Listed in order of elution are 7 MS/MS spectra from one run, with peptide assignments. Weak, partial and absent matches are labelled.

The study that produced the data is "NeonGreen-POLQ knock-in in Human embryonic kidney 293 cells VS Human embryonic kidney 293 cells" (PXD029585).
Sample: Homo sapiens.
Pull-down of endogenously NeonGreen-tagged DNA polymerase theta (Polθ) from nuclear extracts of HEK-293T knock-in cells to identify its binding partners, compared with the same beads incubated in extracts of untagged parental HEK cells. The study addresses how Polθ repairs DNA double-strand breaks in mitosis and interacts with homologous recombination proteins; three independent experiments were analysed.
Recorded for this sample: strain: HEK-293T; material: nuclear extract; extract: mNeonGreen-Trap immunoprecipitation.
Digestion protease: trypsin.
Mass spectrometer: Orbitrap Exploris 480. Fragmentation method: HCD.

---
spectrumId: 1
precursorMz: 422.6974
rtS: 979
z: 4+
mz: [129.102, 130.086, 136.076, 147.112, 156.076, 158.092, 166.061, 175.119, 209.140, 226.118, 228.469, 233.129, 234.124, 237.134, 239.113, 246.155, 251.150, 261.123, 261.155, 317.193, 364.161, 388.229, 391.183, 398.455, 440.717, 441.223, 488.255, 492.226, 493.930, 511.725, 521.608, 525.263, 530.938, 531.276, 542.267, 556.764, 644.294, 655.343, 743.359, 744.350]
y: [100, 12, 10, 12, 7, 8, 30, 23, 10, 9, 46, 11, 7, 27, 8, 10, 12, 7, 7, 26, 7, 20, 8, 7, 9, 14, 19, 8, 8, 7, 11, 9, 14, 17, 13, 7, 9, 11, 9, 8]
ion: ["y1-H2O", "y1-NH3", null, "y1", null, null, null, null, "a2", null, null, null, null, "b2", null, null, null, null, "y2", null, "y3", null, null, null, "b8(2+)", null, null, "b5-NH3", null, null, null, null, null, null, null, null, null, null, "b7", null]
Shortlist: {"VHSQGPHHVCELCNK": "65%", "something else": "35%"}

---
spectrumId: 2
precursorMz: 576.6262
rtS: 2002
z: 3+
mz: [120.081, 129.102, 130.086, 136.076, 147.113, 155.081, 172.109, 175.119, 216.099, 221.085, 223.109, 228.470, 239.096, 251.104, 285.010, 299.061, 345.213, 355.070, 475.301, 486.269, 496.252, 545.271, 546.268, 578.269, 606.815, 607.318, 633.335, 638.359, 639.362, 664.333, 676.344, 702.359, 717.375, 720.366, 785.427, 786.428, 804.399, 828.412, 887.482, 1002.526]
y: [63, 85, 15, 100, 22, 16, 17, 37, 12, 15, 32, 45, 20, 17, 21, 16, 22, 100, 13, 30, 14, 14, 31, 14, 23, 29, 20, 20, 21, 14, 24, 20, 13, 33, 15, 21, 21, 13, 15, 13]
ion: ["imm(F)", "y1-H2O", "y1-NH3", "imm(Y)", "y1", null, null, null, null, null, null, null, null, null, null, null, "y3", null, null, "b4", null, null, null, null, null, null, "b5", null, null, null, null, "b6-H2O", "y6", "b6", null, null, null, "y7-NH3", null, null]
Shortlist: {"RSLEFSYQEDKPTK": "90%"}
Molecular formula: C76H118N20O26 | Theoretical neutral mass: 1726.8526 Da | Stretches of unproven order: R1-E4, Y7-Q8, E9-K11, P12-T13

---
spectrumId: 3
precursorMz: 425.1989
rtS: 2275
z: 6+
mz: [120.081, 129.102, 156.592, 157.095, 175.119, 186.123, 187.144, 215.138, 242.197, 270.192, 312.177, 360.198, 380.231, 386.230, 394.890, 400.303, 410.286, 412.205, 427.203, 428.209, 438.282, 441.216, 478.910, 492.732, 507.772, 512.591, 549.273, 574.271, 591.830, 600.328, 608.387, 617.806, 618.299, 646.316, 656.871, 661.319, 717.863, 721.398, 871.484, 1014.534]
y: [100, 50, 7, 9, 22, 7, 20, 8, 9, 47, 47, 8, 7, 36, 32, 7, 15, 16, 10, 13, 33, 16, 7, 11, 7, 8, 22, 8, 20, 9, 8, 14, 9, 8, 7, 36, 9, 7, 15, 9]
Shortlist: none found

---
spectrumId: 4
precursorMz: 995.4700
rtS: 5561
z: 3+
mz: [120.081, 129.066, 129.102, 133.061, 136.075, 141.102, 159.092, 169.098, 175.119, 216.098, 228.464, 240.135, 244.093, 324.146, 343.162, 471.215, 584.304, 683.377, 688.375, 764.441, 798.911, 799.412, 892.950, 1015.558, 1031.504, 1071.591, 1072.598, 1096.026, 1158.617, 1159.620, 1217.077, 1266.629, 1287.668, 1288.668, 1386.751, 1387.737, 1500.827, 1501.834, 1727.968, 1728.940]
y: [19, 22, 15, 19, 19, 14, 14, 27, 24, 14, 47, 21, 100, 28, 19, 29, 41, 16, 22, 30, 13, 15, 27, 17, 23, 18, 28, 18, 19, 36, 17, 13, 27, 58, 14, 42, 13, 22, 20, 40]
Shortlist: not identified

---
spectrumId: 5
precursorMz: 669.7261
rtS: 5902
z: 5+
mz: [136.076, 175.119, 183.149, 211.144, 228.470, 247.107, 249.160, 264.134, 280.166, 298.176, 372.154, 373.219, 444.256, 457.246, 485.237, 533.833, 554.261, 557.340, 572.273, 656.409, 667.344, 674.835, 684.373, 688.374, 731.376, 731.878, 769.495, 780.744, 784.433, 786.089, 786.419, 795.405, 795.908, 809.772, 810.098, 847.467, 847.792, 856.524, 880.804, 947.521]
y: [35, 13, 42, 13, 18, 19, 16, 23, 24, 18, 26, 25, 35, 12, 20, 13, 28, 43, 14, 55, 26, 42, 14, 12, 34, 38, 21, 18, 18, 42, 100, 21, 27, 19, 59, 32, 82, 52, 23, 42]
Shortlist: no confident match

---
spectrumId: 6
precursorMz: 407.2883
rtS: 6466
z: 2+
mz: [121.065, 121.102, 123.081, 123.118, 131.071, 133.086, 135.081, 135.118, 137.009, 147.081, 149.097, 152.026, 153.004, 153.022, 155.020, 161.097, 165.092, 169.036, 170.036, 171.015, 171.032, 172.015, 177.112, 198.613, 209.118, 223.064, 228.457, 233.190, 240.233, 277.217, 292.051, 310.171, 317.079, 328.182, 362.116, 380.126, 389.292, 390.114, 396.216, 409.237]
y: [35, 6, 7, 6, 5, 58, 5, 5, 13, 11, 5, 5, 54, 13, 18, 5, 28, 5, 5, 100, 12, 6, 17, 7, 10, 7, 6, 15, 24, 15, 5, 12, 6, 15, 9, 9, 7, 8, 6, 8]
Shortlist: no peptide assigned

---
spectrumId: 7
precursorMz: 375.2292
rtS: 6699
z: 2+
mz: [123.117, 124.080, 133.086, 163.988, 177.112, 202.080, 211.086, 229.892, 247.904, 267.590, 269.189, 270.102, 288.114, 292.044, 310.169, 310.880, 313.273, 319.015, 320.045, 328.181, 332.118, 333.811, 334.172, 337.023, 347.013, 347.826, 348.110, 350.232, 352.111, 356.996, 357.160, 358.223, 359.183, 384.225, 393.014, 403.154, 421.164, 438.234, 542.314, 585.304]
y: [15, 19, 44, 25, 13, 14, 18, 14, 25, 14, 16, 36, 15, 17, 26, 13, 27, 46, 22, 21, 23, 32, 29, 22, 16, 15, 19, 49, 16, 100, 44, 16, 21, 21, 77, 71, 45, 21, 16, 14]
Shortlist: no peptide assigned